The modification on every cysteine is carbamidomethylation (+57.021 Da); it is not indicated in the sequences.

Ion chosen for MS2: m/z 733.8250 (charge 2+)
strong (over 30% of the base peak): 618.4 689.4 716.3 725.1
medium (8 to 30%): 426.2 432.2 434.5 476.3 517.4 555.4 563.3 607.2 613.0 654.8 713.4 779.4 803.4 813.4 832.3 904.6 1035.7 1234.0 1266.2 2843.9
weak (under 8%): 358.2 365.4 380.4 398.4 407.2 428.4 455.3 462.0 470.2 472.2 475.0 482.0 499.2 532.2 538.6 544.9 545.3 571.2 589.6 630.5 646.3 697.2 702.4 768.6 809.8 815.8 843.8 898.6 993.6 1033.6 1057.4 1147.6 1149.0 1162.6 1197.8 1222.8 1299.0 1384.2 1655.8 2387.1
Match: ASCLMTNAPSEASK, 99%
Modified residues: only the fixed ones
Formula: C58H99N17O23S2
Share of listed intensity explained: 41%
Bonds covered: 8 of 13
Taxon: Desulfonema limicola
Observed mass: 1465.635 Da
Stretches of unproven order: A1-S2, C3-L4, P9-S10, A12-K14
Fragment annotation: {"618.4": "y6", "689.4": "y7", "725.1": "parent-H2O^2", "904.6": "y9", "654.8": "y12^2", "1035.7": "y10", "832.3": "b8-NH3", "803.4": "y8", "563.3": "b5", "432.2": "b4", "434.5": "y4", "545.3": "b5-H2O", "1033.6": "b10", "646.3": "b6-H2O", "1162.6": "b11"}

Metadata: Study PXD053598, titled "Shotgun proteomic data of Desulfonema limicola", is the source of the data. The origin of the sample is Desulfonema limicola str. Jadebusen. The sample: strain: Jadebusen; material: cells; extract: whole-cell urea/thiourea lysate, tryptic in-solution digest (shotgun). Cleaved with trypsin. Acquired on Bruker Daltonics amaZon series. Low-resolution MS/MS; allow 0.5 m/z on fragment masses.